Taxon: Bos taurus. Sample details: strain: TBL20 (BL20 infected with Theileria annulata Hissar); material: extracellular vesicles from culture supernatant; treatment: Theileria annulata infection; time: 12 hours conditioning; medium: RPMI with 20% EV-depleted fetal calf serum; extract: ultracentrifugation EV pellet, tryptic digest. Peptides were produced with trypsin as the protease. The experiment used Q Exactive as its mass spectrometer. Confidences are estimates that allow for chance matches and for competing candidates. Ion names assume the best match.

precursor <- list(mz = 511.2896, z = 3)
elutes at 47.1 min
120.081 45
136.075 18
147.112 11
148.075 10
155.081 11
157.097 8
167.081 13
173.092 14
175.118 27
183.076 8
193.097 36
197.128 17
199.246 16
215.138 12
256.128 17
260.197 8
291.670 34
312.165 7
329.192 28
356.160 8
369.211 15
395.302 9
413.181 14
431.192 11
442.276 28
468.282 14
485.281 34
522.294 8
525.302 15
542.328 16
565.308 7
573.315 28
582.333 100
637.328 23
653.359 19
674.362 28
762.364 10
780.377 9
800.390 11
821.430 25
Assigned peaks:
155.081,internal PG
157.097,internal VG
175.118,y1
197.128,internal PV
256.128,b2
291.670,y6++
369.211,b3
468.282,b4
485.281,y5
525.302,b5
565.308,y6-NH3
582.333,y6
653.359,b6
Candidate sequences: {"[+57.0215]-TPIVGQPSIPGGPVR": "70%"}
Measured neutral mass: 1530.847 Da